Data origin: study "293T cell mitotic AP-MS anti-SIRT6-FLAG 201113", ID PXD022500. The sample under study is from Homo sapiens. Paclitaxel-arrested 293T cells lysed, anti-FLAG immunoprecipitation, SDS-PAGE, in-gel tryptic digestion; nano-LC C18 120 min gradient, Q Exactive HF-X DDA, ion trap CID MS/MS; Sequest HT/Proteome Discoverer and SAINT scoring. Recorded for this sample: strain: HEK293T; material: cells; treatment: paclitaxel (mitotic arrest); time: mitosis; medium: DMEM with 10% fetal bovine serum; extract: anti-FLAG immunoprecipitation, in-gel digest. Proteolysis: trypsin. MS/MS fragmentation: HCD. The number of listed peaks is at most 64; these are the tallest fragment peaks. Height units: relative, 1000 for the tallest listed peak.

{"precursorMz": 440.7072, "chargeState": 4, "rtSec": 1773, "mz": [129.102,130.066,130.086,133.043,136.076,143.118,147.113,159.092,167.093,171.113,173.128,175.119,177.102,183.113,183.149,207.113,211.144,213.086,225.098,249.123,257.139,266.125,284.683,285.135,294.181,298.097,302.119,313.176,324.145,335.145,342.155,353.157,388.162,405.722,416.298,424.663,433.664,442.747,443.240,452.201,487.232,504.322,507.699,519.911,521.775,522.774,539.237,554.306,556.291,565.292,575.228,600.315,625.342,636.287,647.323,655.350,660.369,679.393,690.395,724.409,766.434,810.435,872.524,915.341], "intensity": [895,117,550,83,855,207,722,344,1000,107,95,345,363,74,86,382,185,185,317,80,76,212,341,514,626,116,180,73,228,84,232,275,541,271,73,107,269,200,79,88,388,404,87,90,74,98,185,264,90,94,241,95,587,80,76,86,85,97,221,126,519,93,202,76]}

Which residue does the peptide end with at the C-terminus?
That is lysine (K).

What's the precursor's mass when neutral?
Multiplying (m/z − 1.00728) by 4 gives a neutral mass of 1758.800 Da.

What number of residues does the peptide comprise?
Peptide length = 14 residues.

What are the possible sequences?
GFHC(cam)ESSAH(cam)WPIFK
Reliability: good, 85%

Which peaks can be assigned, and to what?
  129.102 y1-H2O
  147.113 y1
  294.181 y2
  130.086 y1-NH3
  504.322 y4
  177.102 a2
  159.092 imm. W
  353.157 internal SAH(cam)
  342.155 b3
  324.145 b3-H2O
  690.395 y5
  442.747 y6 2+
  539.237 internal SAH(cam)W
  565.292 y9 2+
  556.291 y9-H2O 2+
  452.201 internal AH(cam)W
  335.145 internal SAH(cam)-H2O
  133.043 imm. C(cam)
  521.775 y8 2+

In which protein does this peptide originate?
Eukaryotic translation initiation factor 3 subunit B (EIF3B, P55884), residues 417 to 430.